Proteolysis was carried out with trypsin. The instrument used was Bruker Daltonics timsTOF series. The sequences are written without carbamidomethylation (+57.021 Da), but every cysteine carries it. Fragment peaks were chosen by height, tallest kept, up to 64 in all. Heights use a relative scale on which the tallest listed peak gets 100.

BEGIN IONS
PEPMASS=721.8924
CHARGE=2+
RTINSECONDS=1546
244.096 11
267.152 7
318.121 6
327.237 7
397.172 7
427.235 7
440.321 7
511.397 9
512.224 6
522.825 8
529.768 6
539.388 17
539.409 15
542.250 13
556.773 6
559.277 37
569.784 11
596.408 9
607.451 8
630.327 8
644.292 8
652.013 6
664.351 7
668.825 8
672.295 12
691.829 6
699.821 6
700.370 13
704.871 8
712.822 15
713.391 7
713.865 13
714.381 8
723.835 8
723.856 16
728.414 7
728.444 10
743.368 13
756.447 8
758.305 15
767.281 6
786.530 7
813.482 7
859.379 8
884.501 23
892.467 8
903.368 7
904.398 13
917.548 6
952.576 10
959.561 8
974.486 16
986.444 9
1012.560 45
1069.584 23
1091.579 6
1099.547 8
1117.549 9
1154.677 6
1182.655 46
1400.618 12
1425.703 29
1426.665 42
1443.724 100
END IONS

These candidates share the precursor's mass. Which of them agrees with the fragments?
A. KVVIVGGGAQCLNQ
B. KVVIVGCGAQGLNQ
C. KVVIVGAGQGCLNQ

It's B: KVVIVGCGAQGLNQ. Matching b and y ions: 7 for A, 12 for B and 7 for C.

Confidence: secure, 99%
Ion assignments:
- 1182.655: b12
- 1012.560: b10
- 559.277: y5
- 884.501: b9
- 1069.584: b11
- 539.388: b5
- 542.250: y5-NH3
- 904.398: y9
- 244.096: y2-NH3
- 728.444: a7
- 511.397: a5
- 986.444: y10-NH3
- 596.408: b6
- 630.327: y6
- 756.447: b7
- 327.237: b3
- 440.321: b4
- 713.391: precursor-NH3++